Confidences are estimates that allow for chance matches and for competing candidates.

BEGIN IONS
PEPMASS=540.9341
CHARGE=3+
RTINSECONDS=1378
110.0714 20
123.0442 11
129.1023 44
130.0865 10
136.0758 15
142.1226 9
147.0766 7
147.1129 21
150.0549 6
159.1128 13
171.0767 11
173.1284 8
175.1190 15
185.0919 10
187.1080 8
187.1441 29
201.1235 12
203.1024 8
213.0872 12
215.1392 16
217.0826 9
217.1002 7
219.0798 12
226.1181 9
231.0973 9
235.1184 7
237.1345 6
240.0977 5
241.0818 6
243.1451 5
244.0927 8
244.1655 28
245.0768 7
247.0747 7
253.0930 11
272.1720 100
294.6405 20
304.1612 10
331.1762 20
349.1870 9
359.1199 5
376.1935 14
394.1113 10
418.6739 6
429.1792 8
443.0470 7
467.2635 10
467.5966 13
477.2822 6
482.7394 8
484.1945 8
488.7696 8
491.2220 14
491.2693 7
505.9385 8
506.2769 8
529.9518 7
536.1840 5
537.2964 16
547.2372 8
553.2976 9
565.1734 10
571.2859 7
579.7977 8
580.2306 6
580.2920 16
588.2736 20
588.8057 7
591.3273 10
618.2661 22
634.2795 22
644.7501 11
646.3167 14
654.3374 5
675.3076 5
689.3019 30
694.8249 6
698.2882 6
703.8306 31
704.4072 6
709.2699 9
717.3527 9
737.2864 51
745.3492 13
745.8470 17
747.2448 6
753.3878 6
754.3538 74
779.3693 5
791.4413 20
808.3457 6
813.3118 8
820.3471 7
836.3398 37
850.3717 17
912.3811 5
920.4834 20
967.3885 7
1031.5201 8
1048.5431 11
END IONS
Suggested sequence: ITDDQQESLNKW[Oxidation]K (prob. 90%)
Mods: oxidation on W12 | Elemental formula: C69H109N19O26 | Theoretical neutral mass: 1619.7791 Da | Precursor error: +0.8 ppm | Cleavages seen: 12 of 12 | Species: Mus musculus
Identified fragments: {"y(1)": 147.1129, "y(2)": 349.1870, "y(3)": 477.2822, "y(4)": 591.3273, "y(5)": 704.4072, "y(6)": 791.4413, "y(7)": 920.4834, "y(8)": 1048.5431, "y(9)++": 588.8057, "y(10)++": 646.3167, "y(11)++": 703.8306, "y(12)++": 754.3538, "b(2)": 215.1392, "y(1)-H2O": 129.1023, "y(1)-NH3": 130.0865, "y(2)-H2O": 331.1762, "y(8)-NH3": 1031.5201, "y(9)-H2O++": 579.7977, "y(9)-NH3++": 580.2920, "y(11)-H2O++": 694.8249, "y(12)-H2O++": 745.3492, "y(12)-NH3++": 745.8470, "a(2)": 187.1441, "int(DDQ)": 359.1199}

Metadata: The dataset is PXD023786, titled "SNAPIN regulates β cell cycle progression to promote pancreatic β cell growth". Sample species: Mus musculus. The sample: strain: Min6; material: pancreatic beta cell line cells; treatment: anti-Flag pull-down; extract: Flag immunoprecipitation eluate. The proteins had been digested by trypsin. The instrument was Orbitrap Fusion Lumos, and the fragmentation method was HCD.